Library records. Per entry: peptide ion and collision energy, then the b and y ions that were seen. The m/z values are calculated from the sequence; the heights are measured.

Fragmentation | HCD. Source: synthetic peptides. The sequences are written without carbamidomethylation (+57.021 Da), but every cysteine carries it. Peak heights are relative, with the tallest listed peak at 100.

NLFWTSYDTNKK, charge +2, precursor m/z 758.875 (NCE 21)
147.113 4 y1+
228.134 34 b2+
375.203 60 b3+
389.251 3 y3+
490.298 16 y4+
561.282 18 b4+
571.777 7 y9++
605.325 4 y5+
645.312 100 y10++
662.330 8 b5+
701.854 13 y11++
749.362 9 b6+
768.389 11 y6+
855.421 28 y7+
956.468 64 y8+
1027.452 10 b8+
1142.548 71 y9+
1289.616 38 y10+

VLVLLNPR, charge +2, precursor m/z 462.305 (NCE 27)
175.119 1 y1+
213.160 66 b2+
272.172 5 y2+
306.695 1 y5++
312.228 14 b3+
356.229 3 y6++
386.215 12 y3+
412.771 1 y7++
425.312 2 b4+
499.299 38 y4+
538.396 1 b5+
612.383 60 y5+
711.451 100 y6+
824.535 8 y7+

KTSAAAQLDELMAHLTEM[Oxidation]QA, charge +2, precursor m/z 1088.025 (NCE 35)
218.114 44 y2+
230.150 40 b2+
317.182 26 b3+
365.149 84 y3+
388.219 44 b4+
459.256 77 b5+
530.293 100 b6+
564.798 23 b11++
658.352 68 b7+
734.367 93 b14++
771.436 53 b8+
790.909 55 b15++
841.433 48 b16++
845.382 76 y7+
886.463 74 b9+
905.954 43 b17++
916.419 35 y8+
979.471 25 b18++
1015.505 55 b10+
1128.589 56 b11+
1259.630 24 b12+
1330.667 61 b13+

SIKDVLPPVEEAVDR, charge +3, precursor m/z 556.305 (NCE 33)
175.119 31 y1+
195.111 4 y3++
201.123 7 b2+
290.146 12 y2+
328.703 3 b6++
377.229 40 b7++
389.214 14 y3+
425.755 5 b8++
444.245 13 b4+
457.733 23 y8++
460.251 32 y4+
506.259 98 y9++
543.314 29 b5+
589.294 38 y5+
656.398 100 b6+
718.337 92 y6+
753.451 4 b7+
817.405 35 y7+
914.458 85 y8+
949.572 4 b9+
1011.511 14 y9+

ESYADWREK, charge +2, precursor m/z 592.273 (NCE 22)
147.113 15 y1+
217.082 15 b2+
276.155 4 y2+
380.145 17 b3+
402.704 8 y6++
432.257 15 y3+
451.182 9 b4+
484.235 77 y7++
527.751 50 y8++
566.209 44 b5+
618.336 100 y4+
733.363 55 y5+
804.400 58 y6+
908.390 5 b7+
967.463 22 y7+
1037.432 16 b8+

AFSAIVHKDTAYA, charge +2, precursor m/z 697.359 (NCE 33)
219.113 100 b2+
253.118 81 y2+
306.145 54 b3+
324.155 5 y3+
377.182 43 b4+
403.196 5 y7++
452.730 10 y8++
490.266 26 b5+
509.272 7 y9++
535.785 8 b10++
544.790 9 y10++
571.304 21 b11++
588.306 27 y11++
589.334 6 b6+
652.835 17 b12++
661.841 17 y12++
668.325 40 y6+
726.393 12 b7+
805.384 70 y7+
854.488 11 b8+
904.452 56 y8+
969.515 7 b9+
1017.536 23 y9+
1070.563 14 b10+
1088.573 16 y10+
1141.600 21 b11+
1175.605 33 y11+

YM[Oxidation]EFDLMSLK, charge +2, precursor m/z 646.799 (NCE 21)
147.113 7 y1+
260.197 4 y2+
311.106 50 b2+
347.229 13 y3+
440.149 16 b3+
478.269 7 y4+
565.267 22 y9++
587.217 5 b4+
591.353 8 y5+
702.244 5 b5+
706.380 13 y6+
815.328 3 b6+
853.449 26 y7+
946.369 5 b7+
982.491 100 y8+
1033.401 2 b8+
1129.527 8 y9+
1146.485 2 b9+

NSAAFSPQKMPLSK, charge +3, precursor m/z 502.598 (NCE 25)
147.113 8 y1+
202.082 27 b2+
222.644 1 y4++
234.145 8 y2+
273.119 10 b3+
344.156 3 b4+
347.229 1 y3+
352.212 1 y6++
444.282 14 y4+
464.768 26 y8++
508.284 32 y9++
575.322 6 y5+
581.818 44 y10++
617.337 91 y11++
652.855 100 y12++
680.340 1 b13++
696.371 32 y13++
703.417 3 y6+
831.476 2 y7+
928.528 10 y8+
1015.560 3 y9+

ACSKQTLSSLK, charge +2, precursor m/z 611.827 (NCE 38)
147.113 100 y1+
232.075 55 b2+
260.197 33 y2+
319.107 10 b3+
347.229 32 y3+
395.200 4 b7++
434.261 56 y4+
447.202 3 b4+
452.777 3 y8++
496.293 5 y9++
547.345 28 y5+
575.261 17 b5+
576.308 25 y10++
648.393 57 y6+
676.308 20 b6+
776.451 56 y7+
789.392 15 b7+
876.424 4 b8+
904.546 27 y8+
963.456 7 b9+
991.578 63 y9+

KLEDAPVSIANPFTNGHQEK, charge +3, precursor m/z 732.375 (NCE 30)
147.113 8 y1+
242.186 4 b2+
276.155 6 y2+
327.676 7 b6++
371.229 3 b3+
377.211 3 b7++
404.214 6 y3+
420.727 18 b8++
477.269 4 b9++
480.730 3 y8++
486.256 5 b4+
512.787 11 b10++
529.257 82 y9++
541.273 8 y4+
557.293 26 b5+
586.278 16 y10++
598.294 12 y5+
618.335 4 b12++
621.797 7 y11++
712.337 23 y6+
721.855 4 y13++
753.414 29 b7+
813.385 43 y7+
819.915 9 y15++
840.446 71 b8+
855.434 4 y16++
953.530 28 b9+
960.453 22 y8+
977.469 5 y18++
1024.567 27 b10+
1034.011 4 y19++
1057.506 100 y9+
1138.610 26 b11+
1171.549 28 y10+
1242.586 16 y11+
1355.670 3 y12+
1442.702 3 y13+

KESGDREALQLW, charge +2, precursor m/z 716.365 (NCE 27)
205.097 14 y1+
258.145 2 b2+
318.181 20 y2+
345.177 1 b3+
437.207 1 b8++
446.240 3 y3+
493.749 5 b9++
517.225 3 b5+
544.280 1 y9++
557.778 65 b10++
559.324 2 y4+
614.320 100 b11++
673.326 1 b6+
802.369 2 b7+
873.406 4 b8+
915.505 4 y7+
986.490 18 b9+
1087.553 3 y9+
1114.549 27 b10+
1174.585 15 y10+
1227.633 10 b11+
1303.628 12 y11+